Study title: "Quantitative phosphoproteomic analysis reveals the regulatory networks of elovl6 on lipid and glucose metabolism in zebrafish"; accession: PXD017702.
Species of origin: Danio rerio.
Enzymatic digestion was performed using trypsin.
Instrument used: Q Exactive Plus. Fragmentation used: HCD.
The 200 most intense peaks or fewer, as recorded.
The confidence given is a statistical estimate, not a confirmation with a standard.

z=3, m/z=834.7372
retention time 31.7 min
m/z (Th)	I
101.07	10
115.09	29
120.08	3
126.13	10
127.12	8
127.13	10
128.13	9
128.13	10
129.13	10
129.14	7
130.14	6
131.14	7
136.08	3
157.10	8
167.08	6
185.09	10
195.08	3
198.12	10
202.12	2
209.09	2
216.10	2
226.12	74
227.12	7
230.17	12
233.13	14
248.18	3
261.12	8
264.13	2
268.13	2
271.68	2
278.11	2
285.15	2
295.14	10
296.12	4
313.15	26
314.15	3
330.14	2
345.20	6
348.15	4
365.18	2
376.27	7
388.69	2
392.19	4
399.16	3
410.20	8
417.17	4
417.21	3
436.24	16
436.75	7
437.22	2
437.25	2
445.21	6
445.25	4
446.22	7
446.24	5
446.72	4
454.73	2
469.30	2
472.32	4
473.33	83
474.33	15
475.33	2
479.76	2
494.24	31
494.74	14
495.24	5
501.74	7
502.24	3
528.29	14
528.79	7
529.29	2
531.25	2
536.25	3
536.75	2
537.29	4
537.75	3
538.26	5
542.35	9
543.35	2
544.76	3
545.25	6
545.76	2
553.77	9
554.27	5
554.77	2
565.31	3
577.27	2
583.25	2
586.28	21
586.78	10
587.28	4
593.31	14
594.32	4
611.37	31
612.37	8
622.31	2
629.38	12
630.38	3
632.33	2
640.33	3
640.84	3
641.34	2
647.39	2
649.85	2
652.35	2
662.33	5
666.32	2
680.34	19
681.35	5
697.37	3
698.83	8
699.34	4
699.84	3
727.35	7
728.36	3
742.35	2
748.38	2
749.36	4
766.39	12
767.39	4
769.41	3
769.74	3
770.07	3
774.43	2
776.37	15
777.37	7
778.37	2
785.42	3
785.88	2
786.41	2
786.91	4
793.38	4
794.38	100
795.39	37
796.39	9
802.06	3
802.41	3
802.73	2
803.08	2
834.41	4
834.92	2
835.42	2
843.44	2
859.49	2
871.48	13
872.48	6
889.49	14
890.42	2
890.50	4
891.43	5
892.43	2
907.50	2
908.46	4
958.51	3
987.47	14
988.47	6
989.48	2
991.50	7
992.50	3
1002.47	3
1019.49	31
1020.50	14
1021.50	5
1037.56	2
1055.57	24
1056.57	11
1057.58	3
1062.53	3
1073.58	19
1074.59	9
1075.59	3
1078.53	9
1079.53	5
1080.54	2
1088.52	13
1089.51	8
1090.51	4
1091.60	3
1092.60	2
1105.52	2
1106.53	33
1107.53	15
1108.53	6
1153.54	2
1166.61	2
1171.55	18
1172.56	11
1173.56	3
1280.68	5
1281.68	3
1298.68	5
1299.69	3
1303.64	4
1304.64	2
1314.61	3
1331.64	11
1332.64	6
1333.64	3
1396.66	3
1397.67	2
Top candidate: (+229.16)-DTFSNPQSPQPSPYSS(+79.97)PK(+229.16)
Reliability: 0.99
Chemical formula: C102[13C]8H167N24[15N]2O38P; Monoisotopic mass: 2501.1881 Da; Bond coverage: 16 of 17; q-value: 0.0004; Protein match: E3 ubiquitin-protein ligase NEDD4-like (nedd4l, A0A8M9PD40); Taxon: Danio rerio; Measured neutral mass: 2501.190 Da; Residues the ladder does not order: P9-Q10
Assigned peaks: 101.07: imm. Q; 120.08: imm. F; 126.13: tag reporter; 127.12: tag reporter; 127.13: tag reporter; 128.13: tag reporter; 128.13: tag reporter; 129.13: tag reporter; 129.14: tag reporter; 130.14: tag reporter; 131.14: tag reporter; 136.08: imm. Y; 157.10: internal-SP-CO; 167.08: internal-SP-H2O; 185.09: internal-SP; 198.12: internal-PQ-CO; 216.10: internal-QS; 226.12: internal-PQ; 227.12: internal-PQ 13C; 230.17: whole tag; 233.13: internal-PY-CO; 261.12: internal-PY; 271.68: y3-H3PO4^2; 295.14: internal-PQS-H2O; 313.15: internal-PQS; 314.15: internal-PQS 13C; 330.14: internal-SPY-H2O; 345.20: b1; 348.15: internal-SPY; 376.27: y1; 410.20: internal-PQSP; 445.21: internal-PSPY; 445.25: y6-H3PO4^2; 446.24: b2; 473.33: y2; 474.33: y2 13C; 475.33: y2 13C2; 494.24: y6^2; 494.74: y6^2 13C; 495.24: y6^2 13C2; 537.29: y8-H3PO4^2; 537.75: y7^2; 538.26: internal-PQSPQ; 542.35: y3-H3PO4; 543.35: y3-H3PO4 13C; 565.31: a3; 577.27: y8-H2O^2; 586.28: y8^2; 586.78: y8^2 13C; 587.28: y8^2 13C2; 593.31: b3; 594.32: b3 13C; 622.31: y3-H2O; 629.38: y4-H3PO4; 630.38: y4-H3PO4 13C; 640.33: y3; 649.85: y10-H3PO4^2; 652.35: a4; 662.33: b4-H2O; 680.34: b4; 681.35: b4 13C; 698.83: y10^2; 699.34: y10^2 13C; 699.84: y10^2 13C2; 727.35: y4; 728.36: y4 13C; 742.35: y11^2; 766.39: a5; 767.39: a5 13C; 776.37: b5-H2O; 777.37: b5-H2O 13C; 778.37: b5-H2O 13C2; 794.38: b5; 795.39: b5 13C; 796.39: b5 13C2; 889.49: y6-H3PO4; 890.42: y5; 890.50: y6-H3PO4 13C; 891.43: b6; 892.43: b6 13C; 987.47: y6; 988.47: y6 13C; 989.48: y6 13C2; 991.50: a7; 992.50: a7 13C; 1002.47: b7-NH3; 1019.49: b7; 1020.50: b7 13C; 1021.50: b7 13C2; 1073.58: y8-H3PO4; 1074.59: y8-H3PO4 13C; 1075.59: y8-H3PO4 13C2; 1078.53: a8; 1079.53: a8 13C; 1080.54: a8 13C2; 1088.52: b8-H2O; 1089.51: b8-H2O 13C; 1090.51: b8-H2O 13C2; 1106.53: b8; 1107.53: b8 13C; 1108.53: b8 13C2; 1153.54: y8-H2O; 1171.55: y8; 1172.56: y8 13C; 1173.56: y8 13C2; 1298.68: y10-H3PO4; 1299.69: y10-H3PO4 13C; 1303.64: a10; 1304.64: a10 13C; 1314.61: b10-NH3; 1331.64: b10; 1332.64: b10 13C; 1333.64: b10 13C2; 1396.66: y10; 1397.67: y10 13C